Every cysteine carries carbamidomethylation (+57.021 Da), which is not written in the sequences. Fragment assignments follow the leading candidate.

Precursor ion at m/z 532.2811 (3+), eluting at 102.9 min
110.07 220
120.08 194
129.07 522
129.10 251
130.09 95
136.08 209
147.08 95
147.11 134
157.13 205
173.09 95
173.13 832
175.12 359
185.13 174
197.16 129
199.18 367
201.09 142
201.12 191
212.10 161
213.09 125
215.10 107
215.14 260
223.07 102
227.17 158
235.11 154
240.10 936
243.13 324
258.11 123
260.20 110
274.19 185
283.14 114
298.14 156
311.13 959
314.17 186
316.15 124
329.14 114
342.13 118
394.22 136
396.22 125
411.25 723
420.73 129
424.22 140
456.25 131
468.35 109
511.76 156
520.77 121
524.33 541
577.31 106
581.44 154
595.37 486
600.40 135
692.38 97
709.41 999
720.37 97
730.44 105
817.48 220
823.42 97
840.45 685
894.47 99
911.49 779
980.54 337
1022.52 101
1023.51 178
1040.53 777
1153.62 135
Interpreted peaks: 110.07: imm. H | 157.13: int AL-CO | 173.09: int EA-CO | 175.12: y(1) | 185.13: int AL | 199.18: int LI-CO | 201.09: int EA | 215.14: int IE-CO | 227.17: int LI | 240.10: b(2)-H2O | 243.13: int IE | 258.11: b(2) | 274.19: y(2) | 311.13: b(3)-H2O | 314.17: int IEA | 329.14: b(3) | 394.22: y(3)-NH3 | 411.25: y(3) | 420.73: y(7)^2 | 424.22: b(4)-H2O | 456.25: y(8)^2 | 511.76: y(9)-H2O^2 | 520.77: y(9)^2 | 524.33: y(4) | 577.31: y(10)^2 | 595.37: y(5) | 692.38: y(6)-NH3 | 709.41: y(6) | 823.42: y(7)-NH3 | 840.45: y(7) | 894.47: y(8)-NH3 | 911.49: y(8) | 1022.52: y(9)-H2O | 1023.51: y(9)-NH3 | 1040.53: y(9) | 1153.62: y(10)
Rank 1: EQALIEAMNAIHVR (0.99)
PTMs: none | Calculated mass: 1593.8297 Da | Mass error: -5.2 ppm | Precursor neutral mass: 1593.821 Da | Order not shown by the fragments: E1-Q2

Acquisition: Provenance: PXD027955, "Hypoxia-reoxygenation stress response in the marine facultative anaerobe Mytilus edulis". Source species: Mytilus edulis. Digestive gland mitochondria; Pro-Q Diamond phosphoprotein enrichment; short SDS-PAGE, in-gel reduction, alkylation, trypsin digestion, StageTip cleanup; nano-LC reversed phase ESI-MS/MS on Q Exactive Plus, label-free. The protease here was trypsin.